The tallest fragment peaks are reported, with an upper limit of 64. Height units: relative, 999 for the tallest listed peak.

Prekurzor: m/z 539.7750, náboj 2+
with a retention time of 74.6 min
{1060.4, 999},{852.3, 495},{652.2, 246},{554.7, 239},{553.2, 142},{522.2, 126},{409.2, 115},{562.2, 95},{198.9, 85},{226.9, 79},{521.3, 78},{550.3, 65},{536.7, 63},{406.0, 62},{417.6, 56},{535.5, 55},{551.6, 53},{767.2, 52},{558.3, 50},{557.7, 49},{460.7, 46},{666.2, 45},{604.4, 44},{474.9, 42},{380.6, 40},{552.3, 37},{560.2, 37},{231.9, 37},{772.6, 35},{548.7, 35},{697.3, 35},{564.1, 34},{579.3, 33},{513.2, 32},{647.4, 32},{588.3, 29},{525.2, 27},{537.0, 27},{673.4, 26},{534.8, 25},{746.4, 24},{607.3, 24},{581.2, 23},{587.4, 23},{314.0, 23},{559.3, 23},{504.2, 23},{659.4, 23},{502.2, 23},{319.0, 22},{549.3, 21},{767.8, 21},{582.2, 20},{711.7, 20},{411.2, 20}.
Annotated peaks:
- y8, 852.3
- y6, 652.2
- b4-H2O, 409.2
- a2, 198.9
- y5, 521.3
- y4, 406.0
- b5, 558.3
- b6, 673.4
- b3, 314.0
- b5 iso1, 559.3
- y5-NH3, 504.2
Leading candidate: LLSIMDSSGR
Confidence: very strong, 99%
Modifications: none
Elemental formula: C44H79N13O16S
Precursor mass error: -12.4 ppm
Share of listed intensity explained: 29%
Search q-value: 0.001
Protein: Fusion protein: glycine cleavage T-protein and glycine hydroxymethyltransferase (TOL2_C39830, K0NPS0)
Residues: 473-482
Organism: Desulfobacula toluolica

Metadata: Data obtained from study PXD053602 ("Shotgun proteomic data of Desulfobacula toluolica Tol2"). Organism of origin: Desulfobacula toluolica Tol2. The study compares proteomes of the sulfate-reducing bacterium Desulfobacula toluolica Tol2 grown on different organic substrates, as part of a comparative proteogenomic analysis of six Desulfobacteraceae members. Soluble proteins were analysed by gel-free shotgun proteomics for each substrate condition. Peptides were generated by digestion with trypsin. Which instrument? Bruker Daltonics amaZon series. Fragment tolerance: 0.5 m/z.